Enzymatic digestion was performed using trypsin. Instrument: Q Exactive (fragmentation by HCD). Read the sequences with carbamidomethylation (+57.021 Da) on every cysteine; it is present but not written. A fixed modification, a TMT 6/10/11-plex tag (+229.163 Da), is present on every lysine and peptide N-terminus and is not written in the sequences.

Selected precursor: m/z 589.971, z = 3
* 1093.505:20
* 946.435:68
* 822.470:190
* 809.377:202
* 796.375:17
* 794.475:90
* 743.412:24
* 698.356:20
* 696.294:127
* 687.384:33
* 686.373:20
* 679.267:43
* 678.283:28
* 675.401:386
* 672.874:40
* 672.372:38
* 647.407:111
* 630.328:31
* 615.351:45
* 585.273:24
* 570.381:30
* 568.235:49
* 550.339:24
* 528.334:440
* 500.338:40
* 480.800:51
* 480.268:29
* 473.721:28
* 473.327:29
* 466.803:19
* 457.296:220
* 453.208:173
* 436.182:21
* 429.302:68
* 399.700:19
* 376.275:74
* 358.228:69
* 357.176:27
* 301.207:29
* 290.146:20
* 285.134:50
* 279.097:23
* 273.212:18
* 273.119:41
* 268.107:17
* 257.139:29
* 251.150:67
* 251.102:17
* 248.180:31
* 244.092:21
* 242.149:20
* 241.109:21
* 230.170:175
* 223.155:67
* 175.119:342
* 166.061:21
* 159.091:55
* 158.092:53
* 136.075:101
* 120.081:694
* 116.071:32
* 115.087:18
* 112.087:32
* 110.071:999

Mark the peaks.
175.119	y1 +R
290.146	y2 +D
453.208	y3 +Y
568.235	y4 +D
696.294	y5 +Q
809.377	y6 +L
946.435	y7 +H
473.721	y7²⁺
1093.505	y8 +F
301.207	b1 +A
358.228	b2 +G
457.296	b3 +V
528.334	b4 +A
675.401	b5 +F
822.470	b6 +F
480.268	b7²⁺ +H
158.092	y1-NH3
273.119	y2-NH3
436.182	y3-NH3
678.283	y5-H2O
679.267	y5-NH3
273.212	a1
429.302	a3
500.338	a4
647.407	a5
794.475	a6
223.155	int(HL-CO)
242.149	int(LQ)
244.092	int(QD)
251.102	int(DY-CO)
251.150	int(HL)
257.139	int(FH-CO)
279.097	int(DY)
285.134	int(FH)
357.176	int(LQD)
110.071	imm. H
112.087	imm. R-NH3
120.081	imm. F
136.075	imm. Y
230.170	cleaved tag

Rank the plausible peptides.
  AGVAFFHLQDYDR (confidence 99%)